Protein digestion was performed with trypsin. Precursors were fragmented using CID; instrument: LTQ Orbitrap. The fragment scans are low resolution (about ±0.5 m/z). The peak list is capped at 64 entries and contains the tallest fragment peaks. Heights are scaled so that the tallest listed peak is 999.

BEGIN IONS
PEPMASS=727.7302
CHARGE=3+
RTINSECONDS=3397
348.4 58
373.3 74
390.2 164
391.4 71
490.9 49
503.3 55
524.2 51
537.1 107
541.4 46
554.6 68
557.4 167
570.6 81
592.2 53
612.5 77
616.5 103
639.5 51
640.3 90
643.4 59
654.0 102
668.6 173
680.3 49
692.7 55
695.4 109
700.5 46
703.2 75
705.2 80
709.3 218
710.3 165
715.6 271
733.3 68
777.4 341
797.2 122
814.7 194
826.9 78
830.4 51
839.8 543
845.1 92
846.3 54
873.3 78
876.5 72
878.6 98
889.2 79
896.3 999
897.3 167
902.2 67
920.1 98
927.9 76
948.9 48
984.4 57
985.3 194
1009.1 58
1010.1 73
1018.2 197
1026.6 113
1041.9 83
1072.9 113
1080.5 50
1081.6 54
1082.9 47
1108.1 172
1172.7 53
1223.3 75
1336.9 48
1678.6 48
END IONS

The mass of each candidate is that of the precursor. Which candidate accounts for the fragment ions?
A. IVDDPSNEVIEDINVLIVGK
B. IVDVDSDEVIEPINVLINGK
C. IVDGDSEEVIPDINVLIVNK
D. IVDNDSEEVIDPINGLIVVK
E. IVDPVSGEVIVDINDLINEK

Pick E, IVDPVSGEVIVDINDLINEK.

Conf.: 99%
Explained peaks: 390.2 -> y3, 503.3 -> y4, 524.2 -> b5, 537.1 -> y9^2, 616.5 -> y5, 640.3 -> a7, 643.4 -> y11^2, 668.6 -> b13^2, 692.7 -> y12^2, 777.4 -> y14-17^2 or y14-18^2, 797.2 -> b8, 839.8 -> b16^2, 845.1 -> y7, 846.3 -> y7+i, 896.3 -> b9 or b17^2, 985.3 -> y18^2, 1018.2 -> b19^2, 1172.7 -> y10, 1223.3 -> b12